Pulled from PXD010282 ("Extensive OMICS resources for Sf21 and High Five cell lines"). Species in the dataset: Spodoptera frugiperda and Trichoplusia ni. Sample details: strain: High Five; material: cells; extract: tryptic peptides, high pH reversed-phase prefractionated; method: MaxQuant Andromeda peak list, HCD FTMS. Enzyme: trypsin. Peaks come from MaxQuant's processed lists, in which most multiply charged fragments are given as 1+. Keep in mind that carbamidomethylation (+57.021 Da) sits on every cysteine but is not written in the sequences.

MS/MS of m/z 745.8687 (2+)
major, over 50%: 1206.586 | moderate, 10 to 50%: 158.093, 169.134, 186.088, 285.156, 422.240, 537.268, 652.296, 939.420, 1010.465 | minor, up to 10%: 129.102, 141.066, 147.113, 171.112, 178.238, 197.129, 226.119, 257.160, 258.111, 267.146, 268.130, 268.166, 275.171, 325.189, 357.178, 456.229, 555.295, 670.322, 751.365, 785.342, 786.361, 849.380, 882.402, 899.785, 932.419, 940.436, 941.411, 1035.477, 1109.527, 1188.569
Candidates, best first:
  NAVPVAGMVDN[Deamidated]FQK | near certain, 99%
Modifications: deamidation on N11; Formula: C65H103N17O21S; Calculated mass: 1489.7235 Da; Mass error: -0.4 ppm; Share of listed intensity explained: 88%; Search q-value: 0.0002; Stretches of unproven order: N1-A2
Fragment matches: 129.102 y1-H2O; 147.113 y1; 158.093 a2; 169.134 int VP-CO; 171.112 int AV; 186.088 b2; 197.129 int VP; 257.160 a3; 267.146 b3-H2O; 268.130 b3-NH3; 268.166 int AVP; 275.171 y2; 285.156 b3; 325.189 int PVAG; 422.240 y3; 456.229 int PVAGM; 537.268 y4; 555.295 int PVAGMV; 652.296 y5; 751.365 y6; 882.402 y7; 939.420 y8; 1010.465 y9; 1109.527 y10; 1188.569 y11-H2O; 1206.586 y11